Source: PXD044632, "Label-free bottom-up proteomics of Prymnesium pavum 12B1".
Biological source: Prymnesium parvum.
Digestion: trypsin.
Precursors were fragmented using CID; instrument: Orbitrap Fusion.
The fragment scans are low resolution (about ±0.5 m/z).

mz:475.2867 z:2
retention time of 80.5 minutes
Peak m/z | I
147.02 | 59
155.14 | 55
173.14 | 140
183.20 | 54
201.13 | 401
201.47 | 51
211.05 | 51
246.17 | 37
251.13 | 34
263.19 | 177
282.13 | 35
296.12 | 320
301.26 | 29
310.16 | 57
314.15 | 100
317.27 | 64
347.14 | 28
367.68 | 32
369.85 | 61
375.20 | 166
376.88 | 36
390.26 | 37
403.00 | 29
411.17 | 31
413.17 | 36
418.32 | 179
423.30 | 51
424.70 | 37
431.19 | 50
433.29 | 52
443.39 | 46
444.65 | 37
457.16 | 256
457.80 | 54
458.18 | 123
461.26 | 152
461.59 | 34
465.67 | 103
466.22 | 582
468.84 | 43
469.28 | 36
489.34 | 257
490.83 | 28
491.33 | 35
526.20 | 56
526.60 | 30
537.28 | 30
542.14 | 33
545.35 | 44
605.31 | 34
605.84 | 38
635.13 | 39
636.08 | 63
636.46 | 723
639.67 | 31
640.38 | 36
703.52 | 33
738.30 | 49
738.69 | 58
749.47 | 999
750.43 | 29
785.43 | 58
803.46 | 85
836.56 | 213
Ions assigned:
- y2 +VK, 246.17
- y3 +A, 317.27
- y4 +T, 418.32
- y5 +A, 489.34
- y6 +F, 636.46
- y7 +L, 749.47
- y7++, 375.20
- y8 +S, 836.56
- b2 +LS, 201.13
- b3 +L, 314.15
- b4 +F, 461.26
- b8, 803.46
- b2-H2O, 183.20
- b3-H2O, 296.12
- b8-H2O, 785.43
- a2, 173.14
- a4, 433.29
- precursor-H2O++, 466.22
- y7 isotope, 750.43
Peptide matches: {"LSLFATAVK": 0.99}
Theoretical neutral mass: 948.5644 Da | Bond coverage: 8 of 8 | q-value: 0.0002 | Measured neutral mass: 948.559 Da | Order not shown by the fragments: none